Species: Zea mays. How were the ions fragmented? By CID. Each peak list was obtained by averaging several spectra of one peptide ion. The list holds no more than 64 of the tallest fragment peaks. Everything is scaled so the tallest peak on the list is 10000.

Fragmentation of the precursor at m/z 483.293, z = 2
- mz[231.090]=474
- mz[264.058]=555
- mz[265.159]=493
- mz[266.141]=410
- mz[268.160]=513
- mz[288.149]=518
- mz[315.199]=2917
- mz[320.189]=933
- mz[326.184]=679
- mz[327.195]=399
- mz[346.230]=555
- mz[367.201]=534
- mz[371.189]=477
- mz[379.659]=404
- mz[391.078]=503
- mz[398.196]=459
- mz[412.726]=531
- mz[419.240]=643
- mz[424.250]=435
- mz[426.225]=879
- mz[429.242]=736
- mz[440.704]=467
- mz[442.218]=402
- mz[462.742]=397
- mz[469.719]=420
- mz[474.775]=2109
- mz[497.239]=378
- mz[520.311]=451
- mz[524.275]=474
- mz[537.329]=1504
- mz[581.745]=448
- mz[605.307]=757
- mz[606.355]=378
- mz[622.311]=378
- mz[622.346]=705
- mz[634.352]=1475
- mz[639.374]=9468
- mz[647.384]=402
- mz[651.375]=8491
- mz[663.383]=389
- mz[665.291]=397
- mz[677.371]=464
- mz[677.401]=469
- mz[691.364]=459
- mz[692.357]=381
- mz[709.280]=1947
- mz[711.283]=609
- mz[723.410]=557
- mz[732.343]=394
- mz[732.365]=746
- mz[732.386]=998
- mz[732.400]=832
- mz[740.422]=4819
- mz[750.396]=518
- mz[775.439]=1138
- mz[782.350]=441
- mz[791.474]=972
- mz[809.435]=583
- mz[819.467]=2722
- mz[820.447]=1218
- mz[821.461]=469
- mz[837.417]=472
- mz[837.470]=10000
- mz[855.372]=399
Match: KPTPLNPAK [99%]
Matched intensity: 69%
Order not fixed by the main ion series: P7-A8
Explained peaks:
* 315.199 = y3
* 320.189 = y6^2
* 326.184 = b6^2
* 327.195 = b3
* 419.240 = y8^2
* 424.250 = b4
* 426.225 = TPLN internal
* 429.242 = y4
* 474.775 = precursor-NH3^2
* 520.311 = b5-NH3
* 537.329 = b5
* 622.346 = y6-NH3
* 634.352 = b6-NH3
* 639.374 = y6
* 651.375 = b6
* 740.422 = y7
* 791.474 = a8
* 819.467 = b8
* 820.447 = y8-NH3
* 821.461 = y8-NH3 iso1
* 837.470 = y8